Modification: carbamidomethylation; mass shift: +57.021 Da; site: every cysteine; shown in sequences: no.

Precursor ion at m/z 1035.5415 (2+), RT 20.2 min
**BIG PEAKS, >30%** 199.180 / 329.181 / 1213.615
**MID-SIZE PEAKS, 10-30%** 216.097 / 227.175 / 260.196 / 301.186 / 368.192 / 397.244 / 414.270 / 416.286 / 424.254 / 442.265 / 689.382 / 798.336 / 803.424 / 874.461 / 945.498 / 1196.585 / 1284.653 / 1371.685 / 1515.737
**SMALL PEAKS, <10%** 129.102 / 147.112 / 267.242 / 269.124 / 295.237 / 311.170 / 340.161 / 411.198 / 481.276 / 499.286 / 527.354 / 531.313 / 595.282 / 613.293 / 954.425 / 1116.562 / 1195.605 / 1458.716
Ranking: {"LITGGLGSSAPGNAANGTDGVLK": "99%"}
Mods: none | Molecular formula: C87H148N26O32 | Precursor error: -3.3 ppm | Share of listed intensity explained: 78% | Cleavages seen: 16 of 22 | Protein: S-layer protein (KsCSTR_09970, A0A6G7GLF5) | Protein positions: 139-161
Peaks accounted for:
- y13, 1213.615
- int. ITGG, 329.181
- a2, 199.180
- b5, 442.265
- int. TGG, 216.097
- y4, 416.286
- y7, 689.382
- y8, 803.424
- y17, 1515.737
- y9, 874.461
- b2, 227.175
- y14, 1284.653
- y2, 260.196
- b5-18, 424.254
- a5, 414.270
- y15, 1371.685
- y10, 945.498
- y13-17, 1196.585
- y1, 147.112
- y12, 1116.562
- int. APGN, 340.161
- y13-18, 1195.605
- y5, 531.313
- y16, 1458.716
- int. PGNAA, 411.198
- y1-18, 129.102
- int. PGN, 269.124

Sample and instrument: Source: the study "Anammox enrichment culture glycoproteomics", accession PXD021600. Species in the dataset: Candidatus Kuenenia stuttgartensis and Candidatus Brocadia sapporoensis. Experimental condition: material: enrichment culture biomass. Protein digestion was performed with trypsin. Precursors were fragmented using HCD; instrument: Q Exactive.